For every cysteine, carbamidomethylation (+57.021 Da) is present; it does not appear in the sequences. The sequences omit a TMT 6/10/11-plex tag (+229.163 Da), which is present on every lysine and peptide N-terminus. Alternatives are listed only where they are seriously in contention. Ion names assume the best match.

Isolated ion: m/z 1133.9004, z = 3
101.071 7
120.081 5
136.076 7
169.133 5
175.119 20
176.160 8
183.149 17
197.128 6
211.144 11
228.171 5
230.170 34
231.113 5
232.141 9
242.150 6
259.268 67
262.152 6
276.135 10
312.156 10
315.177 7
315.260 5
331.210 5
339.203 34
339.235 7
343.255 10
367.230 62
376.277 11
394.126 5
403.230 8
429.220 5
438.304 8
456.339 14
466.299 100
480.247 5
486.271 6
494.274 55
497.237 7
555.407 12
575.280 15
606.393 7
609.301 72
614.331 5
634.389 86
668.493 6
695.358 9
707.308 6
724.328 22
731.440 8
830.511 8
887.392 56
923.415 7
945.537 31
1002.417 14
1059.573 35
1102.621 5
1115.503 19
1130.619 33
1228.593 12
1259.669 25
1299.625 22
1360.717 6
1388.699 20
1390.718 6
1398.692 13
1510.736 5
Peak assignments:
101.071 → immonium Q
120.081 → immonium F
136.076 → immonium Y
169.133 → VP-CO internal
175.119 → y1
183.149 → PL-CO internal
197.128 → VP internal
211.144 → PL internal
230.170 → cleaved tag
232.141 → y2
242.150 → LQ internal
276.135 → QF internal
312.156 → PVD internal
331.210 → y3
339.203 → PLQ internal
339.235 → a1
367.230 → b1
394.126 → DYN(+0.98) internal
438.304 → a2
466.299 → b2
480.247 → PAPVD internal
486.271 → PLQF internal
494.274 → y4
497.237 → PVDNA internal
606.393 → a4
609.301 → y5
614.331 → PLQFQ internal
634.389 → b4
707.308 → y6-NH3
724.328 → y6
731.440 → b5
830.511 → b6
887.392 → y7
945.537 → b7
1002.417 → y8
1059.573 → b8
1102.621 → a9
1115.503 → y9
1130.619 → b9
1228.593 → y10
1259.669 → b10
1299.625 → y11
1360.717 → a11
1388.699 → b11
1398.692 → y12
Top candidate: HVPAPVDNAEEPLQFQVALLDYN(+0.98)DYVGR
Probability correct: 99%
PTMs: deamidation on N23
Molecular formula: C151[13C]4H232N37[15N]O48
Precursor mass error: -5.6 ppm
Share of listed intensity explained: 82%
Bonds covered: 22 of 27
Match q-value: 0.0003
Measured neutral mass: 3398.679 Da

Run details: The sample was obtained from Bacillus subtilis PY79. The sample: strain: PY79; material: mature spores; extract: high pH reversed-phase peptide fraction; fraction: 2. Proteins were proteolysed with trypsin. The mass spectrometer was Orbitrap Fusion.